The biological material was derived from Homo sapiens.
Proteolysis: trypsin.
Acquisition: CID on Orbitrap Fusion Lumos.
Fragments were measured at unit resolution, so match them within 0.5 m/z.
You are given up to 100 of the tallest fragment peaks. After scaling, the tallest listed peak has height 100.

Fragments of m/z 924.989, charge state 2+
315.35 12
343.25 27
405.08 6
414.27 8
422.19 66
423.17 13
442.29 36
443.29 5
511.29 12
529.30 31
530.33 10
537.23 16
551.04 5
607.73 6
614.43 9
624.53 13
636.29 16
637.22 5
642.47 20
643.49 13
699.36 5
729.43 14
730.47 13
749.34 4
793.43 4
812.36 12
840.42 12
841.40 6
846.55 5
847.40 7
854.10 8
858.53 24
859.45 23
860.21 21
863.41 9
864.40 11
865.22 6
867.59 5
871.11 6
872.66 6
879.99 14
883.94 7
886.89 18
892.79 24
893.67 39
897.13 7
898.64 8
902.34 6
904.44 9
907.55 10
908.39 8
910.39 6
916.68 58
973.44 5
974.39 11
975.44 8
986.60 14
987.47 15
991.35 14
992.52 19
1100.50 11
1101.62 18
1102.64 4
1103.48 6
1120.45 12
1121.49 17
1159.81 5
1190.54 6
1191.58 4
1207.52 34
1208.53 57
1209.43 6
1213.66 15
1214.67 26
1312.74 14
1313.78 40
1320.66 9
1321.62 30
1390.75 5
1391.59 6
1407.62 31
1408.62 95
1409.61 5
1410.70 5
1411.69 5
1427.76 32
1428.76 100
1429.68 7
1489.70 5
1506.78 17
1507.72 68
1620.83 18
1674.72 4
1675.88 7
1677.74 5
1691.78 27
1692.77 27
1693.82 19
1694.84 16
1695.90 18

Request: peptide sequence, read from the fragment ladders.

Precursor m/z 924.989 at 2+ works out to 1847.963 Da neutral mass.

The y ions, taken from the C-terminus, build up from water plus a proton (19.018):
y ion 422.19: +403.17 = an unassigned stretch
y ion 537.23: +115.04 = D
y ion 636.29: +99.06 = V
y ion 749.34: +113.05 = L/I
y ion 863.41: +114.07 = N
y ion 991.35: +127.94 = Q
y ion 1120.45: +129.10 = E
y ion 1207.52: +87.07 = S
y ion 1320.66: +113.14 = L/I
y ion 1407.62: +86.96 = S
y ion 1506.78: +99.16 = V
Taking the last y ion from MH+ leaves 342.19 = L/I with the terminal +229.16

Start at 1.007 (a proton) and follow the b series from the N-terminus:
b1 343.25: +342.24 = L/I with the terminal +229.16
b2 442.29: +99.04 = V
b3 529.30: +87.01 = S
b4 642.47: +113.17 = L/I
b5 729.43: +86.96 = S
b6 858.53: +129.10 = E
b7 986.60: +128.07 = Q
b8 1100.50: +113.90 = N
b9 1213.66: +113.16 = L/I
b10 1312.74: +99.08 = V
b11 1427.76: +115.02 = D
b13 1674.72: +246.96 = a gap (could be C(+57.02) + S, in either order)
Mass difference, last b ion to MH+ minus H2O: 156.24 = R

From these steps alone: (tmt)-LVSLSEQNLVD<246.96>R. Each L may be isoleucine.

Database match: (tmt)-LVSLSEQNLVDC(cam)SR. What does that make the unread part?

The gap of 246.96 is C(cam)S, calculated 247.063.
Its calculated mass is 1847.961 Da, and the precursor gives 1847.963.

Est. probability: 0.99
Fragment ions:
315.35 a(1)
343.25 b(1)
405.08 y(3)-NH3
414.27 a(2)
422.19 y(3)
423.17 y(3) 13C
442.29 b(2)
443.29 b(2) 13C
511.29 b(3)-H2O
529.30 b(3)
530.33 b(3) 13C
537.23 y(4)
614.43 a(4)
624.53 b(4)-H2O
636.29 y(5)
637.22 y(5) 13C
642.47 b(4)
729.43 b(5)
749.34 y(6)
840.42 b(6)-H2O
841.40 b(6)-H2O 13C
858.53 b(6)
863.41 y(7)
973.44 y(8)-H2O
974.39 y(8)-NH3
975.44 y(8)-NH3 13C
986.60 b(7)
991.35 y(8)
1100.50 b(8)
1103.48 y(9)-NH3
1120.45 y(9)
1190.54 y(10)-NH3
1191.58 y(10)-NH3 13C
1207.52 y(10)
1213.66 b(9)
1312.74 b(10)
1320.66 y(11)
1407.62 y(12)
1410.70 b(11)-NH3
1411.69 b(11)-NH3 13C
1427.76 b(11)
1489.70 y(13)-NH3
1506.78 y(13)
1674.72 b(13)